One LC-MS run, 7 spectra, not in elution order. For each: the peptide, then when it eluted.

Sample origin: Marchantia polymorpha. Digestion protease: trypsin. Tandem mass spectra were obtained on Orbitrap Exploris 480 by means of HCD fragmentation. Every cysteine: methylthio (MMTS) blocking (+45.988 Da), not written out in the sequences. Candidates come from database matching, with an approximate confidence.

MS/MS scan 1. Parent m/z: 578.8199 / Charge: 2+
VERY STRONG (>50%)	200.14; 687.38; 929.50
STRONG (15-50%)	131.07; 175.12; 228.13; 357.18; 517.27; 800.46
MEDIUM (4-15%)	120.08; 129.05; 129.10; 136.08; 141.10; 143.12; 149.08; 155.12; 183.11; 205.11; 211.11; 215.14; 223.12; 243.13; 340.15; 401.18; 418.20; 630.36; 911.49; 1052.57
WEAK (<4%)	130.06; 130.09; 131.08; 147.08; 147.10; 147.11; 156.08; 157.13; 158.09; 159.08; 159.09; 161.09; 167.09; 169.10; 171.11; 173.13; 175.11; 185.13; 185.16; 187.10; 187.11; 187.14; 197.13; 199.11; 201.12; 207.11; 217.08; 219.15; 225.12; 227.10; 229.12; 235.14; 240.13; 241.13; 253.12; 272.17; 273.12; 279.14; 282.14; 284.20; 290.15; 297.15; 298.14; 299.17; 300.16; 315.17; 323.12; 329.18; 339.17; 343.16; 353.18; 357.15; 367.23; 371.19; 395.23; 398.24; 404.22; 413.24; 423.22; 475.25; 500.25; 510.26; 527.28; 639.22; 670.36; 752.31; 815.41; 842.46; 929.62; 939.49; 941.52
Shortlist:
- NIEIGIVGADR (confidence 0.99)
Matched peaks: 200.14 -> a2, 929.50 -> y9, 687.38 -> y7, 800.46 -> y8, 228.13 -> b2, 357.18 -> b3, 175.12 -> y1, 517.27 -> y5, 418.20 -> y4, 630.36 -> y6, 215.14 -> IE-CO internal, 911.49 -> y9-H2O, 243.13 -> IE internal, 143.12 -> IG-CO internal, 211.11 -> b2-NH3, 340.15 -> b3-NH3, 401.18 -> y4-NH3, 171.11 -> IG internal, 500.25 -> y5-NH3, 273.12 -> y2-NH3, 300.16 -> EIG internal, 339.17 -> b3-H2O, 158.09 -> y1-NH3, 225.12 -> IE-H2O internal, 343.16 -> VGAD internal, 527.28 -> b5, 290.15 -> y2, 670.36 -> y7-NH3, 329.18 -> a3, 413.24 -> IEIG internal, 284.20 -> IGI internal, 510.26 -> b5-NH3, 282.14 -> EIG-H2O internal
tR = 74.0 min

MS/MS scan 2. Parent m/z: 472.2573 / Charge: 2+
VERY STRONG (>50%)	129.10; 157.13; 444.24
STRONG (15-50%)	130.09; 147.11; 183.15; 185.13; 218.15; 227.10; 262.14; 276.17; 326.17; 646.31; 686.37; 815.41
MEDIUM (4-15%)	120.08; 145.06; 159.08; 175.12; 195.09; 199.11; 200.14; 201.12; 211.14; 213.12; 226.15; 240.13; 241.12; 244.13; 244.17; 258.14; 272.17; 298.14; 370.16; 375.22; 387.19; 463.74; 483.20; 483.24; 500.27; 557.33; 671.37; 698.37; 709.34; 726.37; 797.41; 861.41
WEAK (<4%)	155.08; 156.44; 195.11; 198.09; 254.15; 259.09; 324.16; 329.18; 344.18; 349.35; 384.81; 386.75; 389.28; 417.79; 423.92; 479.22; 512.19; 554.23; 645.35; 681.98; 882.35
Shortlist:
- KEEIPEAK (confidence 0.99)
Matched peaks: 129.10 -> y1-H2O, 444.24 -> y4, 218.15 -> y2, 147.11 -> y1, 815.41 -> y7, 130.09 -> y1-NH3, 686.37 -> y6, 298.14 -> PEA internal, 463.74 -> prec-NH3++, 500.27 -> b4, 240.13 -> b2-H2O, 726.37 -> b6, 200.14 -> y2-H2O, 698.37 -> a6, 483.24 -> b4-NH3, 557.33 -> y5, 797.41 -> b7, 370.16 -> b3-NH3, 241.12 -> b2-NH3, 258.14 -> b2, 387.19 -> b3, 709.34 -> b6-NH3, 201.12 -> y2-NH3, 329.18 -> y3-H2O
tR = 20.0 min

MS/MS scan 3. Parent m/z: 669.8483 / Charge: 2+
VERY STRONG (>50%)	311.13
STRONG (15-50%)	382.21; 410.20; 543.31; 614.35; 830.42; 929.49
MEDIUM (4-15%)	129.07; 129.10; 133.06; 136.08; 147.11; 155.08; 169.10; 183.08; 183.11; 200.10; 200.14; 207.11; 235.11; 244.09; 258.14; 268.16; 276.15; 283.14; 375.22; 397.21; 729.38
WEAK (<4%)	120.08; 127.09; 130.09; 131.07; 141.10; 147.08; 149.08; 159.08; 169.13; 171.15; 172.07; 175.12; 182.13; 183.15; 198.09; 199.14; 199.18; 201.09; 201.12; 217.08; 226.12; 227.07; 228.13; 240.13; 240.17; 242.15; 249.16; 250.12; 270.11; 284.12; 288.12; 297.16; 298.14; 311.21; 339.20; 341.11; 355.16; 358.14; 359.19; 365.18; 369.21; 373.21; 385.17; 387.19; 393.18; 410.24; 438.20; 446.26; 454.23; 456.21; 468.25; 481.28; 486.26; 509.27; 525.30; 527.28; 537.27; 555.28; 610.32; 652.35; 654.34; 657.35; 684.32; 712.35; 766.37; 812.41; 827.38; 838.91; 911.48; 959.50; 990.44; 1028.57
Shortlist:
- (pyro)-QAQVVTDAPAVEK (confidence 0.99)
Matched peaks: 311.13 -> b3, 830.42 -> y8, 410.20 -> b4, 543.31 -> y5, 929.49 -> y9, 382.21 -> a4, 614.35 -> y6, 729.38 -> y7, 283.14 -> a3, 183.08 -> b2, 129.10 -> y1-H2O, 397.21 -> PAVE internal, 375.22 -> y3, 276.15 -> y2, 200.10 -> AQ internal, 147.11 -> y1, 268.16 -> PAV internal, 169.10 -> AP internal, 258.14 -> y2-H2O, 183.11 -> VT-H2O internal, 155.08 -> a2, 200.14 -> QV-CO internal, 201.12 -> VT internal, 1028.57 -> y10, 509.27 -> b5, 240.13 -> APA internal, 387.19 -> VTDA internal, 130.09 -> y1-NH3, 288.12 -> TDA internal, 355.16 -> DAPA internal, 339.20 -> APAV internal, 171.15 -> VV-CO internal, 141.10 -> AP-CO internal, 228.13 -> QV internal, 610.32 -> b6, 712.35 -> y7-NH3, 525.30 -> y5-H2O, 385.17 -> TDAP internal, 217.08 -> TD internal, 446.26 -> y4, 481.28 -> a5, 911.48 -> y9-H2O, 812.41 -> y8-H2O, 393.18 -> b4-NH3, 270.11 -> TDA-H2O internal, 199.14 -> VV internal, 284.12 -> DAP internal
tR = 68.3 min

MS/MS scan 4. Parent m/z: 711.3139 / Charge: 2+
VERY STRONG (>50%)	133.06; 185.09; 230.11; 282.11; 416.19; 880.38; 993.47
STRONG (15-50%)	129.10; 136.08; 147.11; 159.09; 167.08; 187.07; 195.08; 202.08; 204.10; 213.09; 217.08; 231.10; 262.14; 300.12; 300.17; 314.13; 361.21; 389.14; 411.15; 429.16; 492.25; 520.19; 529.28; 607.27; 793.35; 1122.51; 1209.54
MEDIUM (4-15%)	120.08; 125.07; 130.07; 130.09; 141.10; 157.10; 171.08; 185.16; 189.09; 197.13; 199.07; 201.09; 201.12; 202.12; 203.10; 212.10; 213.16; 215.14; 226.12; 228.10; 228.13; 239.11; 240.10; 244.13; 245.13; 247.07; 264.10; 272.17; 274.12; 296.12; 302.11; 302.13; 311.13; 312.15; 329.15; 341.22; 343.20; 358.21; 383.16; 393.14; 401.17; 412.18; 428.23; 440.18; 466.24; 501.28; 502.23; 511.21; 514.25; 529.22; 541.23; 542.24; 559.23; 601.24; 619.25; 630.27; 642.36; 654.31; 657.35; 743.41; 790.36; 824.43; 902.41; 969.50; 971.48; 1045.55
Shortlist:
- DPSEISWDMVDK (confidence 0.99)
Matched peaks: 880.38 -> y7, 185.09 -> a2, 993.47 -> y8, 282.11 -> b3-H2O, 213.09 -> b2, 411.15 -> b4-H2O, 429.16 -> b4, 262.14 -> y2, 389.14 -> SWD internal, 1209.54 -> y10, 159.09 -> immonium W, 300.12 -> b3, 492.25 -> y4, 793.35 -> y6, 607.27 -> y5, 195.08 -> b2-H2O, 147.11 -> y1, 129.10 -> y1-H2O, 361.21 -> y3, 1122.51 -> y9, 314.13 -> PSE internal, 520.19 -> SWDM internal, 217.08 -> SE internal, 189.09 -> SE-CO internal, 130.09 -> y1-NH3, 542.24 -> b5, 296.12 -> PSE-H2O internal, 514.25 -> a5, 502.23 -> ISWD internal, 199.07 -> SE-H2O internal, 274.12 -> SW internal, 247.07 -> DM internal, 401.17 -> a4, 302.11 -> WD internal, 244.13 -> y2-H2O, 343.20 -> y3-H2O, 201.12 -> IS internal
tR = 94.0 min

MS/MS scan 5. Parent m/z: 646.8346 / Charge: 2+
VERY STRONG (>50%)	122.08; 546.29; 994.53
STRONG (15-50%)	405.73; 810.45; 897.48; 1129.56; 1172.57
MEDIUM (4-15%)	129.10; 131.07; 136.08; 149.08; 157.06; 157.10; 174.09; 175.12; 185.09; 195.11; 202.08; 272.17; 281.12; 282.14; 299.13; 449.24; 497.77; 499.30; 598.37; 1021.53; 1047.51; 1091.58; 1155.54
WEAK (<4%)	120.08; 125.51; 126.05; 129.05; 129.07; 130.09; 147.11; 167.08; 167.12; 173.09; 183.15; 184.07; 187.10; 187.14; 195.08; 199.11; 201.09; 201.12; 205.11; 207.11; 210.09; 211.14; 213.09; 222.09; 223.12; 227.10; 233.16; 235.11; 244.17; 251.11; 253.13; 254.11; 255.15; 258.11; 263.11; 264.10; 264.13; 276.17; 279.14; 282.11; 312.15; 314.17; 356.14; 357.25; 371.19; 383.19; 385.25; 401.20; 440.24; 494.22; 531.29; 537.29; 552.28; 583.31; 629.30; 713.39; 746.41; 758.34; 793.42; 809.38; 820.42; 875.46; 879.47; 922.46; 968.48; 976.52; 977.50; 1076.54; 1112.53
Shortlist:
- NSPPSPDVNLPR (confidence 0.99)
Matched peaks: 546.29 -> y10++, 994.53 -> y9, 810.45 -> y7, 405.73 -> y7++, 897.48 -> y8, 497.77 -> y9++, 1091.58 -> y10, 598.37 -> y5, 185.09 -> SP internal, 282.14 -> SPP internal, 157.10 -> SP-CO internal, 174.09 -> a2, 272.17 -> y2, 175.12 -> y1, 299.13 -> b3, 449.24 -> y8++, 202.08 -> b2, 499.30 -> y4, 281.12 -> b3-H2O, 195.11 -> PP internal, 282.11 -> b3-NH3, 167.08 -> SP-H2O internal, 494.22 -> PPSPD internal, 255.15 -> y2-NH3, 713.39 -> y6, 213.09 -> PD internal, 977.50 -> y9-NH3, 184.07 -> b2-H2O, 167.12 -> PP-CO internal, 183.15 -> LP-CO internal, 440.24 -> y8-H2O++, 976.52 -> y9-H2O, 264.13 -> SPP-H2O internal, 385.25 -> y3, 312.15 -> PDV internal, 879.47 -> y8-H2O, 537.29 -> y10-H2O++, 211.14 -> LP internal, 793.42 -> y7-NH3
tR = 56.4 min

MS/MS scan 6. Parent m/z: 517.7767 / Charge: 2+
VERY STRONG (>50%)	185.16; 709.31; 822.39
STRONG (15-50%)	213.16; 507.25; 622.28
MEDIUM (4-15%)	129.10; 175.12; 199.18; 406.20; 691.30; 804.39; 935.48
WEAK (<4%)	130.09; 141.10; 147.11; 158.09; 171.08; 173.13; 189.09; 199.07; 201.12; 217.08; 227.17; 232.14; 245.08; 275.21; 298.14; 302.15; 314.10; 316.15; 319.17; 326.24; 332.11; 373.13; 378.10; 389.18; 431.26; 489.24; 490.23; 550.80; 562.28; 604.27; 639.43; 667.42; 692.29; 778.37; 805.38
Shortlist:
- VIISDTSSGR (confidence 0.99)
Matched peaks: 822.39 -> y8, 185.16 -> a2, 709.31 -> y7, 213.16 -> b2, 507.25 -> y5, 622.28 -> y6, 804.39 -> y8-H2O, 935.48 -> y9, 199.18 -> II-CO internal, 691.30 -> y7-H2O, 406.20 -> y4, 175.12 -> y1, 201.12 -> IS internal, 173.13 -> IS-CO internal, 302.15 -> y3-NH3, 217.08 -> DT internal, 158.09 -> y1-NH3, 319.17 -> y3, 171.08 -> TS-H2O internal, 489.24 -> y5-H2O, 692.29 -> y7-NH3, 227.17 -> II internal, 326.24 -> b3, 232.14 -> y2, 199.07 -> DT-H2O internal, 490.23 -> y5-NH3, 298.14 -> ISD-H2O internal, 389.18 -> y4-NH3, 604.27 -> y6-H2O, 189.09 -> TS internal, 316.15 -> ISD internal
tR = 34.9 min

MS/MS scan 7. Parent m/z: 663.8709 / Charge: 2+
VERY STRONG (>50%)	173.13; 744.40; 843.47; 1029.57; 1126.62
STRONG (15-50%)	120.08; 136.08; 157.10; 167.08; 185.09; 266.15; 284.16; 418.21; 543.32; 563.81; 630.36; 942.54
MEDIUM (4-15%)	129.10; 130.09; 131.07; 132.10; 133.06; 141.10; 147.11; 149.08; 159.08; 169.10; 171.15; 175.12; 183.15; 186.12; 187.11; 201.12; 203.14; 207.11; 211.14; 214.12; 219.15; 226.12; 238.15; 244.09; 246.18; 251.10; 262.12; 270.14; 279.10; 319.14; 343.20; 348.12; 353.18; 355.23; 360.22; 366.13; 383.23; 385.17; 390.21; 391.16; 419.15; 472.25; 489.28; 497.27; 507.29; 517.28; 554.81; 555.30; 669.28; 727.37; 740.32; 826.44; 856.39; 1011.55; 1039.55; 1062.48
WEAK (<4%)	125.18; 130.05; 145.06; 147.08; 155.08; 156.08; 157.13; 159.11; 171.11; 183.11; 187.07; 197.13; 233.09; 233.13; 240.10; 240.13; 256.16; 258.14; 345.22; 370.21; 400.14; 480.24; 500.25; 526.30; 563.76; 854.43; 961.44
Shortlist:
- SLPSVVNSPTGLR (confidence 0.99)
Matched peaks: 843.47 -> y8, 744.40 -> y7, 1029.57 -> y10, 173.13 -> a2, 1126.62 -> y11, 563.81 -> y11++, 185.09 -> PS internal, 942.54 -> y9, 284.16 -> PSV internal, 266.15 -> PSV-H2O internal, 630.36 -> y6, 543.32 -> y5, 167.08 -> PS-H2O internal, 157.10 -> PS-CO internal, 183.15 -> LP-CO internal, 201.12 -> b2, 175.12 -> y1, 383.23 -> PSVV internal, 169.10 -> SV-H2O internal, 211.14 -> LP internal, 727.37 -> y7-NH3, 554.81 -> y11-H2O++, 1011.55 -> y10-H2O, 187.11 -> SV internal, 186.12 -> VN-CO internal, 214.12 -> VN internal, 826.44 -> y8-NH3, 555.30 -> y11-NH3++, 497.27 -> PSVVN internal, 159.08 -> TG internal, 526.30 -> y5-NH3, 159.11 -> SV-CO internal, 345.22 -> y3, 171.11 -> GL internal, 183.11 -> b2-H2O
tR = 69.0 min